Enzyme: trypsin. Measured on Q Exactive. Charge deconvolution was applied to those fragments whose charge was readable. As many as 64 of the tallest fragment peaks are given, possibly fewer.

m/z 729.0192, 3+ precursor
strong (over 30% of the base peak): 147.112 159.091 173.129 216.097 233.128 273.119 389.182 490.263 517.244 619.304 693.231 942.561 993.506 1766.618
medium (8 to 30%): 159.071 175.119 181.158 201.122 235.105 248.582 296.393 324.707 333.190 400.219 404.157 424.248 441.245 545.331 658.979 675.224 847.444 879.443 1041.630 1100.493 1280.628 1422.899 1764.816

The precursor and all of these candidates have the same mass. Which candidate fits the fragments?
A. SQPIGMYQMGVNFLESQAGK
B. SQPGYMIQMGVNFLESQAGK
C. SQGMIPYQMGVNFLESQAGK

C, which is SQGMIPYQMGVNFLESQAGK. Per candidate, the matched b and y ions number 7 for A, 7 for B and 10 for C.

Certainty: 0.99
Peak labels:
| m/z | ion |
|---|---|
| 147.112 | y(1) |
| 216.097 | b(2) |
| 273.119 | b(3) |
| 389.182 | int. PYQ |
| 404.157 | b(4) |
| 490.263 | y(5) |
| 517.244 | b(5) |
| 619.304 | y(6) |
| 879.443 | y(8) |
| 993.506 | y(9) |
| 1280.628 | y(12) |
| 1764.816 | b(16)-H2O |